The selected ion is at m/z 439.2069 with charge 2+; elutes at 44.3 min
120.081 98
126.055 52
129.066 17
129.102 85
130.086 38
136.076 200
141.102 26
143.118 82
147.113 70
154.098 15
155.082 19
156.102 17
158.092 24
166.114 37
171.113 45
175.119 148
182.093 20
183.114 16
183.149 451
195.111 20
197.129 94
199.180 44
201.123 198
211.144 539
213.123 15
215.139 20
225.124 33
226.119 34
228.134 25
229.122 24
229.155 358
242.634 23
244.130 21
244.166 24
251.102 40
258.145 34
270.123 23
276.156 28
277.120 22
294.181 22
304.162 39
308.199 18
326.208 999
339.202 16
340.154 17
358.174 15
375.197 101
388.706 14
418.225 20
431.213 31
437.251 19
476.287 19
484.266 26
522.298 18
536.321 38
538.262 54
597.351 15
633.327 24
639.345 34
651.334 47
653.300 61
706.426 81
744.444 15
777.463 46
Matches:
1) [-17.0265]-QLDYAER | near certain, 99%
Chemical formula: C38H56N10O14 | Theoretical neutral mass: 876.3977 Da | Error: +1.7 ppm | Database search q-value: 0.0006 | Order taken from the database: Q1-L2
Annotation: 136.076 [imm(Y)], 158.092 [y(1)-NH3], 175.119 [y(1)], 197.129 [a(2)], 225.124 [b(2)], 304.162 [y(2)], 340.154 [b(3)], 358.174 [y(3)-NH3], 375.197 [y(3)], 538.262 [y(4)]

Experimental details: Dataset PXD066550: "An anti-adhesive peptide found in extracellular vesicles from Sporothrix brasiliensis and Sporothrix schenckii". The origin of the sample is Sporothrix sp. For digestion, trypsin was used. Data were collected with HCD fragmentation on Orbitrap Exploris 480.